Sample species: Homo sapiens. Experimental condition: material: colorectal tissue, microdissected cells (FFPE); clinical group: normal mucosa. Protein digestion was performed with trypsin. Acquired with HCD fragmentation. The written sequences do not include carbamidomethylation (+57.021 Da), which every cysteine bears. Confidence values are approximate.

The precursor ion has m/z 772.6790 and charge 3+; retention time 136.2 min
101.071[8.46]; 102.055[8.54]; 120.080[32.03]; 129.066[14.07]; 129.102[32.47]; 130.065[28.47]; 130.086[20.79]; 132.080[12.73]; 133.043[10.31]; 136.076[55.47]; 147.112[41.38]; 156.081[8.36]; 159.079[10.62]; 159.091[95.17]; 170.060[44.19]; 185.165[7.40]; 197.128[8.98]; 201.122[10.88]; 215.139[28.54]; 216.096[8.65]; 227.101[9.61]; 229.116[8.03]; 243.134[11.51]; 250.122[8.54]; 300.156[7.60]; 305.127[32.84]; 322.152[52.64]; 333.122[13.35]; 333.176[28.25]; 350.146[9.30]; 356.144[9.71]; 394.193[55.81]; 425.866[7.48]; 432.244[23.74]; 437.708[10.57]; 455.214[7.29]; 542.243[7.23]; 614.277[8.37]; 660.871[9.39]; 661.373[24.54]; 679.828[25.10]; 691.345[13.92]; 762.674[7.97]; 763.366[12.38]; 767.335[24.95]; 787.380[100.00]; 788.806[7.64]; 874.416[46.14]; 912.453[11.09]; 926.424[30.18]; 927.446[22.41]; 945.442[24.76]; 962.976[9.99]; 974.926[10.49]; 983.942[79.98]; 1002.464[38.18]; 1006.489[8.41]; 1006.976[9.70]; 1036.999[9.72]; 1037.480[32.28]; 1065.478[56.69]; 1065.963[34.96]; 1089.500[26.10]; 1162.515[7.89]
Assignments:
y1 +K	147.112
y3 +AD	333.176
y4 +V	432.244
y7 +PEE	787.380
y7^2	394.193
y8 +S	874.416
y8^2	437.708
y9 +A	945.442
y10 +G	1002.464
y11 +S	1089.500
y17^2	926.424
y18^2 +D	983.942
y19^2 +Y	1065.478
b2 +WY	350.146
y1-H2O	129.102
y1-NH3	130.086
y9-H2O	927.446
y18-H2O^2	974.926
a2	322.152
GA-CO internal	101.071
GA internal	129.066
EV-CO internal	201.122
SGA internal	216.096
PE internal	227.101
EV internal	229.116
EVA internal	300.156
PEE internal	356.144
PEEV internal	455.214
immonium E	102.055
immonium F	120.080
immonium C(cam)	133.043
immonium Y	136.076
immonium W	159.091
Best match: WYDARVFCESGASPEEVADK (almost certain)
Modifications: only the fixed ones | Calculated mass: 2315.0165 Da | Precursor mass error: -0.6 ppm | Intensity explained: 67% | Cleavages seen: 11 of 19 | Protein match: Threonine synthase-like 1 (THNSL1, Q8IYQ7) | Location: 196-215 | Protein's organism: Homo sapiens | Neutral mass: 2315.015 Da